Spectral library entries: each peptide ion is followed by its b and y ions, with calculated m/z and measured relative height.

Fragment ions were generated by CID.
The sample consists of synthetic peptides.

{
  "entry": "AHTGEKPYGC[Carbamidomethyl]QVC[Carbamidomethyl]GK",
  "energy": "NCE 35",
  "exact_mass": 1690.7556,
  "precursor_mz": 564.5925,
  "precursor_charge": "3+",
  "peaks": [[1068.4601, 80, "y9"], [971.4073, 10, "y8"], [808.3440, 50, "y7"], [773.3323, 40, "b14^2"], [751.3226, 20, "y6"], [744.8215, 20, "b13^2"], [742.3370, 999, "y13^2"], [691.8132, 609, "y12^2"], [664.8062, 20, "b12^2"], [663.3025, 20, "y11^2"], [598.7812, 80, "y10^2"], [591.2919, 10, "y5"], [534.7337, 380, "y9^2"], [463.2333, 20, "y4"], [364.1649, 30, "y3"], [310.1510, 40, "b3"], [248.6112, 110, "b5^2"], [209.1033, 220, "b2"], [204.1343, 10, "y2"]]
}

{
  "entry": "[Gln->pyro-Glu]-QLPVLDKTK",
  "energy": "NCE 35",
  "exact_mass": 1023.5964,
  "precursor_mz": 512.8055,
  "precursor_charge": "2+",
  "peaks": [[878.4982, 40, "b8"], [800.4876, 60, "y7"], [703.4349, 100, "y6"], [649.3555, 20, "b6"], [604.3665, 450, "y5"], [534.3286, 40, "b5"], [491.2824, 300, "y4"], [421.2445, 200, "b4"], [400.7475, 999, "y7^2"], [376.2554, 190, "y3"], [322.1761, 120, "b3"], [248.1605, 50, "y2"]]
}

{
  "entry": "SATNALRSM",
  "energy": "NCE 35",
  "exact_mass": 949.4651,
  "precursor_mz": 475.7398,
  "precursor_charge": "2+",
  "peaks": [[801.4213, 322, "b8"], [792.4033, 354, "y7"], [714.3893, 676, "b7"], [691.3556, 387, "y6"], [577.3126, 387, "y5"], [558.2882, 258, "b6"], [506.2755, 967, "y4"], [445.2041, 580, "b5"], [432.2238, 161, "y8^2"], [401.2143, 354, "b8^2"], [396.7053, 999, "y7^2"], [393.1915, 967, "y3"], [374.1670, 129, "b4"], [357.6983, 161, "b7^2"], [346.1814, 32, "y6^2"], [260.1241, 129, "b3"], [237.0903, 483, "y2"], [159.0764, 129, "b2"], [150.0583, 161, "y1"]]
}

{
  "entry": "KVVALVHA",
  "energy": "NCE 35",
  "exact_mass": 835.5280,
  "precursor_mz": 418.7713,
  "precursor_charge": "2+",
  "peaks": [[708.4403, 848, "y7"], [610.4286, 636, "b6"], [609.3719, 923, "y6"], [511.3603, 212, "b5"], [510.3035, 257, "y5"], [439.2664, 61, "y4"], [398.2762, 45, "b4"], [374.2474, 999, "b7^2"], [354.7238, 30, "y7^2"], [327.2391, 91, "b3"], [326.1823, 182, "y3"], [228.1707, 151, "b2"], [227.1139, 257, "y2"], [220.1368, 30, "y4^2"]]
}

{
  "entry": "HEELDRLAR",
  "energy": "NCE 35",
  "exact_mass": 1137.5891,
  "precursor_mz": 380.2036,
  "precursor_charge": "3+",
  "peaks": [[624.2624, 70, "b5"], [509.2354, 20, "b4"], [501.2724, 999, "y8^2"], [482.7460, 60, "b8^2"], [447.2274, 20, "b7^2"], [436.7511, 290, "y7^2"], [396.1514, 30, "b3"], [390.6854, 40, "b6^2"], [372.2298, 160, "y6^2"], [359.2401, 80, "y3"], [315.6877, 10, "y5^2"], [267.1088, 80, "b2"], [258.1743, 400, "y4^2"], [246.1561, 40, "y2"], [175.1190, 50, "y1"]]
}

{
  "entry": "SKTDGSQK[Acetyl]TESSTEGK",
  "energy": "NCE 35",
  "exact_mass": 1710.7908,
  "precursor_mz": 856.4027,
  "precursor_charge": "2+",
  "peaks": [[1565.6925, 30, "b15"], [1508.6711, 210, "b14"], [1496.6711, 350, "y14"], [1395.6234, 240, "y13"], [1379.6285, 70, "b13"], [1280.5964, 669, "y12"], [1278.5808, 70, "b12"], [1223.5750, 90, "y11"], [1191.5488, 50, "b11"], [1136.5430, 120, "y10"], [1104.5167, 250, "b10"], [1008.4844, 320, "y9"], [975.4742, 150, "b9"], [874.4265, 90, "b8"], [838.3788, 999, "y8"], [812.8867, 40, "y15^2"], [783.3499, 100, "b15^2"], [748.8392, 160, "y14^2"], [737.3312, 180, "y7"], [704.3210, 40, "b7"], [690.3179, 10, "b13^2"], [640.8019, 80, "y12^2"], [608.2886, 400, "y6"], [576.2624, 30, "b6"], [521.2566, 160, "y5"], [434.2245, 10, "y4"], [432.2089, 200, "b4"], [333.1768, 20, "y3"], [317.1819, 60, "b3"]]
}

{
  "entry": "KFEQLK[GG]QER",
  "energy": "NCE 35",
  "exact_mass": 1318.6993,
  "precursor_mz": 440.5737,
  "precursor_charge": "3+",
  "peaks": [[915.5007, 20, "y6"], [888.4938, 20, "b6"], [787.4421, 40, "y5"], [674.3580, 340, "y4"], [646.3559, 430, "b5"], [596.3094, 609, "y8^2"], [573.3011, 110, "b8^2"], [533.2719, 240, "b4"], [522.7753, 90, "y7^2"], [508.7798, 60, "b7^2"], [458.2540, 80, "y6^2"], [444.7505, 90, "b6^2"], [432.2201, 999, "y3"], [405.2133, 180, "b3"], [394.2247, 370, "y5^2"], [337.6826, 470, "y4^2"], [323.6816, 20, "b5^2"], [304.1616, 300, "y2"], [276.1707, 50, "b2"], [267.1396, 10, "b4^2"], [216.6137, 20, "y3^2"], [175.1190, 140, "y1"]]
}

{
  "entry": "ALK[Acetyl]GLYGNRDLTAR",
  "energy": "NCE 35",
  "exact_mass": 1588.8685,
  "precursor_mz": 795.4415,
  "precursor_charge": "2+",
  "peaks": [[1415.7642, 210, "b13"], [1344.7271, 40, "b12"], [1243.6793, 100, "b11"], [1235.6492, 20, "y11"], [1130.5953, 999, "b10"], [1065.5436, 10, "y9"], [1015.5684, 60, "b9"], [902.4802, 30, "y8"], [859.4672, 10, "b8"], [759.9230, 30, "y13^2"], [745.4243, 10, "b7"], [731.4158, 40, "y6"], [708.3857, 60, "b13^2"], [703.3810, 60, "y12^2"], [688.4028, 40, "b6"], [672.8671, 30, "b12^2"], [622.3433, 10, "b11^2"], [618.3282, 40, "y11^2"], [589.8174, 50, "y10^2"], [575.3148, 100, "y5"], [533.2755, 30, "y9^2"], [525.3395, 70, "b5"], [508.2878, 20, "b9^2"], [460.2878, 619, "y4"], [451.7438, 30, "y8^2"], [423.2330, 30, "y7^2"], [412.2554, 40, "b4"], [355.2340, 80, "b3"], [347.2037, 20, "y3"], [246.1561, 10, "y2"]]
}